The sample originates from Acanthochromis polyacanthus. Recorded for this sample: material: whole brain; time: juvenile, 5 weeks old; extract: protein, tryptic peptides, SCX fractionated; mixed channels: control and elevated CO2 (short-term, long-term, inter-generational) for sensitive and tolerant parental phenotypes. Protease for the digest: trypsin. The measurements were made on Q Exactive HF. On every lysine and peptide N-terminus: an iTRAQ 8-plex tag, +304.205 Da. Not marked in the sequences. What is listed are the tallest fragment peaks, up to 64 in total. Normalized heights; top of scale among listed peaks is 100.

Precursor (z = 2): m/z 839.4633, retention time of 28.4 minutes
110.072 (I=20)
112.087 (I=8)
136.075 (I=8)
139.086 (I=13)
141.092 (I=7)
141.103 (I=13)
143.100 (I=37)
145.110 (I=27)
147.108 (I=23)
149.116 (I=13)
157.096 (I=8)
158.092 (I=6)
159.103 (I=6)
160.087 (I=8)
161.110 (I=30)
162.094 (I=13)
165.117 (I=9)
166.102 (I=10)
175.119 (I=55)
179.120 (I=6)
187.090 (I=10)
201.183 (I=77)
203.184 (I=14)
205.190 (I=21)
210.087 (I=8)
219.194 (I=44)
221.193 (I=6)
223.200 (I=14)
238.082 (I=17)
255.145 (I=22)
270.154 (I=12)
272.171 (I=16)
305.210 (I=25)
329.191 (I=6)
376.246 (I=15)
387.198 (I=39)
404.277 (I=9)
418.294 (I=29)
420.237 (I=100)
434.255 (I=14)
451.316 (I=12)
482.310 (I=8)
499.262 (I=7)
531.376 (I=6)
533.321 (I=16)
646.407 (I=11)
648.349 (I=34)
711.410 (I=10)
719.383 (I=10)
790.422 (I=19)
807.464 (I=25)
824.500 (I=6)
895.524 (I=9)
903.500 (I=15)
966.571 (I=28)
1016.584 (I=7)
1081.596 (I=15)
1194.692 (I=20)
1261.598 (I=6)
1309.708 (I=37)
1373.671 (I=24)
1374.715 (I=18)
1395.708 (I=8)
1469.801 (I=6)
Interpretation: DIDAAILVGSM(ox)PR
How sure: moderate
Other possibilities: DLDAAILVGSM(ox)PR [very low]
Peaks accounted for (best match): 112.087: imm R-NH3, 158.092: y1-NH3, 175.119: y1, 255.145: y2-NH3, 272.171: y2, 305.210: cleaved tag, 420.237: b1, 499.262: y5-CH4SO, 533.321: b2, 648.349: b3, 711.410: y7-CH4SO, 719.383: b4, 790.422: b5, 824.500: y8-CH4SO, 903.500: b6, 966.571: y10-CH4SO, 1016.584: b7, 1081.596: y11-CH4SO